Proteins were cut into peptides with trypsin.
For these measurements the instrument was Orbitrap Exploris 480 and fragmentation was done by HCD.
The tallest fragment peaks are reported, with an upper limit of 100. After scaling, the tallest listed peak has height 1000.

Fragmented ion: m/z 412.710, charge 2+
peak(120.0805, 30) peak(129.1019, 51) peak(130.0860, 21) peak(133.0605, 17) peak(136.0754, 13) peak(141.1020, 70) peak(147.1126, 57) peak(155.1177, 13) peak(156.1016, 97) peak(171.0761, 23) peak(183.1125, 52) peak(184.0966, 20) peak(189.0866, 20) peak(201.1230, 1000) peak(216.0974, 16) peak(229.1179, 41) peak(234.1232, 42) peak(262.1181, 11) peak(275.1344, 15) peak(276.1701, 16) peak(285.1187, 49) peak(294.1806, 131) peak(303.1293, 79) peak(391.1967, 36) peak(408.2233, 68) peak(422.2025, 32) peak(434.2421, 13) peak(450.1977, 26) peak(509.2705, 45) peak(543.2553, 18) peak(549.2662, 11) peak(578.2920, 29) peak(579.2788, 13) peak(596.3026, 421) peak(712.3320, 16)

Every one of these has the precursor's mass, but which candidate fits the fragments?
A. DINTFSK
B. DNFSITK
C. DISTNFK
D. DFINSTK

Select C (DISTNFK).

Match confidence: 99%
Peak assignments: 147.1126 is y1; 294.1806 is y2; 408.2233 is y3; 509.2705 is y4; 596.3026 is y5; 229.1179 is b2; 129.1019 is y1-H2O; 130.0860 is y1-NH3; 276.1701 is y2-H2O; 391.1967 is y3-NH3; 578.2920 is y5-H2O; 579.2788 is y5-NH3; 201.1230 is a2; 171.0761 is int ST-H2O; 189.0866 is int ST; 216.0974 is int TN; 234.1232 is int NF-CO; 262.1181 is int NF; 285.1187 is int STN-H2O; 303.1293 is int STN; 450.1977 is int STNF; 120.0805 is Imm-F